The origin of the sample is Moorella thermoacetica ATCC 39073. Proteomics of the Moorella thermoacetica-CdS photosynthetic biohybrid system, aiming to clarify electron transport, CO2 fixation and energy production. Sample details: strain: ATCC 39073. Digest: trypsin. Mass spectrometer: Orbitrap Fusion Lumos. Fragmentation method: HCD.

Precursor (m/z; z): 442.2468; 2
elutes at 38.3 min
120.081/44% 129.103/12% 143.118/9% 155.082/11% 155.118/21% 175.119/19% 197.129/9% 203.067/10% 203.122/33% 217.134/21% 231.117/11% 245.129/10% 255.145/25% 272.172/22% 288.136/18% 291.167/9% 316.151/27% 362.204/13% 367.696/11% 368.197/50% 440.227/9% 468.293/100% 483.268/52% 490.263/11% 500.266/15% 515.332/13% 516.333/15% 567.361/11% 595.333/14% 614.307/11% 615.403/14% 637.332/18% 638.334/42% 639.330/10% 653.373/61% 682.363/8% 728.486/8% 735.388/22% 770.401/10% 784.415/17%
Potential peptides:
1) VMGIPNPR [confident, 99%]
Modifications: none | Formula: C38H66N12O10S | Monoisotopic mass: 882.4746 Da | Bonds covered: 6 of 7 | Precursor neutral mass: 882.479 Da | Stretches of unproven order: P5-N6
Assigned peaks:
120.081/44%(unassigned) 129.103/12%(unassigned) 143.118/9%(unassigned) 155.082/11%(unassigned) 155.118/21%(unassigned) 175.119/19%(y1) 197.129/9%(unassigned) 203.067/10%(unassigned) 203.122/33%(a2) 217.134/21%(unassigned) 231.117/11%(b2) 245.129/10%(unassigned) 255.145/25%(y2-NH3) 272.172/22%(y2) 288.136/18%(b3) 291.167/9%(unassigned) 316.151/27%(unassigned) 362.204/13%(unassigned) 367.696/11%(unassigned) 368.197/50%(unassigned) 440.227/9%(unassigned) 468.293/100%(unassigned) 483.268/52%(y4) 490.263/11%(unassigned) 500.266/15%(unassigned) 515.332/13%(unassigned) 516.333/15%(unassigned) 567.361/11%(unassigned) 595.333/14%(unassigned) 614.307/11%(unassigned) 615.403/14%(unassigned) 637.332/18%(unassigned) 638.334/42%(unassigned) 639.330/10%(unassigned) 653.373/61%(y6) 682.363/8%(unassigned) 728.486/8%(unassigned) 735.388/22%(unassigned) 770.401/10%(unassigned) 784.415/17%(y7)
Another precursor seems to contribute: FPFQASGK, charge 2, m/z 441.23; its peaks: b2 245.129, y3 291.167, y4 362.204, y5 490.263, y6 637.332